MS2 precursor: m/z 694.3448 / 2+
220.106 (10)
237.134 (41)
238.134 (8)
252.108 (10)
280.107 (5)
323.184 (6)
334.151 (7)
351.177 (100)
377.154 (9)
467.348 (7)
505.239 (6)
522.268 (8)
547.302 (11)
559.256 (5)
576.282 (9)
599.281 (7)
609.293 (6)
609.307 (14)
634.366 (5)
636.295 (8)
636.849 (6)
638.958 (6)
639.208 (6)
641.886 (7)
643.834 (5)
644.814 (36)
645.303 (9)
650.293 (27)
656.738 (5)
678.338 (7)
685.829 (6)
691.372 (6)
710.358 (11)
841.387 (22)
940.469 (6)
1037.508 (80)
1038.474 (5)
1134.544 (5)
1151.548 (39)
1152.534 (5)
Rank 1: VHNPVMTSPSRY, probability 99%
Modifications: none | Formula: C60H94N18O18S | Precursor error: +2.6 ppm | Bond coverage: 8 of 11 | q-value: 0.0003 | Protein match: Prominin-1 (Prom1, O54990) | Location: 856-867 | Observed mass: 1386.675 Da | Residues the ladder does not order: P9-Y12
Ions assigned:
- b3, 351.177
- y9, 1037.508
- b2, 237.134
- y10, 1151.548
- y11++, 644.814
- y7, 841.387
- b5, 547.302
- y6, 710.358
- internal-HN, 252.108
- y10++, 576.282
- y11-NH3++, 636.295
- y4, 522.268
- b6, 678.338
- b3-NH3, 334.151
- y4-NH3, 505.239
- y8, 940.469
- prec-NH3++, 685.829
- a3, 323.184
- y5, 609.293
- y10-NH3, 1134.544

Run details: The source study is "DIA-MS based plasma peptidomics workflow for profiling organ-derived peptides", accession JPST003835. Source species: Mus musculus. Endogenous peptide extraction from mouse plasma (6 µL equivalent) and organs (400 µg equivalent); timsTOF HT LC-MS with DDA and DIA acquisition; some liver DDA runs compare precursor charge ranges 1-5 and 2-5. Recorded for this sample: material: kidney; extract: endogenous peptide extract. Protease treatment was omitted before the peptides were measured. Acquired on timsTOF HT.